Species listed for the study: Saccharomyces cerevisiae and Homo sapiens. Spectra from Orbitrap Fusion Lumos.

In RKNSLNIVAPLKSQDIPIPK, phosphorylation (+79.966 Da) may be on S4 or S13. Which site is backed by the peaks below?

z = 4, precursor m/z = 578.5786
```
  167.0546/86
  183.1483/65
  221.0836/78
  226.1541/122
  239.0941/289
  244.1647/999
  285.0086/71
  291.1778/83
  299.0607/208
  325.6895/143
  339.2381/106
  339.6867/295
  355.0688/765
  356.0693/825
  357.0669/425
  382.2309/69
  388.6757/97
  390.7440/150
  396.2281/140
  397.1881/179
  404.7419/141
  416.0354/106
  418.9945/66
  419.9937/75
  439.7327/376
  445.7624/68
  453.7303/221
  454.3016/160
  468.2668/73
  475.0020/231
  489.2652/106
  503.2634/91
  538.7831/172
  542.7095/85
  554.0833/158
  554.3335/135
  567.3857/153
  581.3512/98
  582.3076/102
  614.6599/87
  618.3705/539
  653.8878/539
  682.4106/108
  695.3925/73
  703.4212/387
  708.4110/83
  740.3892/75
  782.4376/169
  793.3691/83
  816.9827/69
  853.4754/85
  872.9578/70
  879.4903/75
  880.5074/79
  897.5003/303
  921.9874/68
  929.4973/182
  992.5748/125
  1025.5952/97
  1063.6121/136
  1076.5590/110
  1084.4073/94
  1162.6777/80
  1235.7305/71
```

y11 2+ at 618.3705, y12 2+ at 653.8878 and y13 2+ at 703.4212 can be matched with the modification on S4, but not with it on S13. S4 is the site: RKNS[+79.9663]LNIVAPLKSQDIPIPK.

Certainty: 99%
Peak identities: 226.1541 [y2-H2O]; 244.1647 [y2]; 291.1778 [b5-H3PO4 2+]; 339.2381 [y3-H2O]; 388.6757 [b6-NH3 2+]; 397.1881 [b6 2+]; 404.7419 [b7-H3PO4 2+]; 453.7303 [b7 2+]; 454.3016 [y4]; 468.2668 [b4-H3PO4]; 503.2634 [b8 2+]; 538.7831 [b9 2+]; 554.0833 [precursor-H3PO4 4+]; 554.3335 [internal PLKSQ]; 567.3857 [y5]; 581.3512 [b5-H3PO4]; 582.3076 [b15 3+]; 618.3705 [y11 2+]; 653.8878 [y12 2+]; 682.4106 [y6]; 695.3925 [b6-H3PO4]; 703.4212 [y13 2+]; 793.3691 [b6]; 816.9827 [y15 2+]; 872.9578 [b15 2+]; 879.4903 [y8-H2O]; 880.5074 [y8-H2O iso1]; 897.5003 [y8]; 929.4973 [b16 2+]; 1025.5952 [y9]; 1076.5590 [b9]; 1235.7305 [y11]